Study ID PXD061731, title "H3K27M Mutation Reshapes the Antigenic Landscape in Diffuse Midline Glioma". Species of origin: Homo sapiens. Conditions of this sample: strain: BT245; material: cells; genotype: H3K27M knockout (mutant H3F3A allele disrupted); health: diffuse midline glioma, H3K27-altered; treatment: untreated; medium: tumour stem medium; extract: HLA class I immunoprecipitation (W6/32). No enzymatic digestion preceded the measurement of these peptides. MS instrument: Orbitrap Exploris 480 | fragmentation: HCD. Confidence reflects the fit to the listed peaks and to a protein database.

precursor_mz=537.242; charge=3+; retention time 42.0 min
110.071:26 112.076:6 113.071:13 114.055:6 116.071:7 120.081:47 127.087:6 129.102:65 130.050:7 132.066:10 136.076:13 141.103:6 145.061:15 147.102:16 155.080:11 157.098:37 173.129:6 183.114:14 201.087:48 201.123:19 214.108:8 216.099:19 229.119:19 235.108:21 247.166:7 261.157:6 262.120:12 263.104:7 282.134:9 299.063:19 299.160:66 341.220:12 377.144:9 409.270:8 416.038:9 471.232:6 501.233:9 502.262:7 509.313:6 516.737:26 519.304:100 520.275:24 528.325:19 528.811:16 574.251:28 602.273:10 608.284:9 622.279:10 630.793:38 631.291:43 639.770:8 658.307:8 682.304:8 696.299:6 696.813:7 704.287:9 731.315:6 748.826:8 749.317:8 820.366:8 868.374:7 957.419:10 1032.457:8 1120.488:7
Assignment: LDFNYHRQEGMEA
Reliability: almost certain
Modifications: none
Elemental formula: C69H100N20O23S
Matched intensity: 31%
Bonds covered: 8 of 12
From protein: Carboxypeptidase M (CPM, P14384)
Residues: 18-30
Species: Homo sapiens
Residues the ladder does not order: F3-N4, R7-E9, E12-A13
Peak labels:
110.071 26 Imm-H
112.076 6 ?
113.071 13 ?
114.055 6 ?
116.071 7 ?
120.081 47 Imm-F
127.087 6 ?
129.102 65 ?
130.050 7 ?
132.066 10 ?
136.076 13 Imm-Y
141.103 6 ?
145.061 15 ?
147.102 16 ?
155.080 11 ?
157.098 37 ?
173.129 6 ?
183.114 14 ?
201.087 48 y2-H2O
201.123 19 a2
214.108 8 ?
216.099 19 ?
229.119 19 b2
235.108 21 ?
247.166 7 ?
261.157 6 ?
262.120 12 ?
263.104 7 ?
282.134 9 ?
299.063 19 ?
299.160 66 ?
341.220 12 ?
377.144 9 int DFN
409.270 8 ?
416.038 9 ?
471.232 6 int RQEG
501.233 9 ?
502.262 7 ?
509.313 6 ?
516.737 26 ?
519.304 100 ?
520.275 24 ?
528.325 19 ?
528.811 16 ?
574.251 28 ?
602.273 10 b9++
608.284 9 ?
622.279 10 b10-NH3++
630.793 38 b10++
631.291 43 b10++ M+1
639.770 8 ?
658.307 8 ?
682.304 8 y11-H2O++
696.299 6 b11++
696.813 7 ?
704.287 9 ?
731.315 6 ?
748.826 8 y12++
749.317 8 ?
820.366 8 y7
868.374 7 ?
957.419 10 y8
1032.457 8 ?
1120.488 7 y9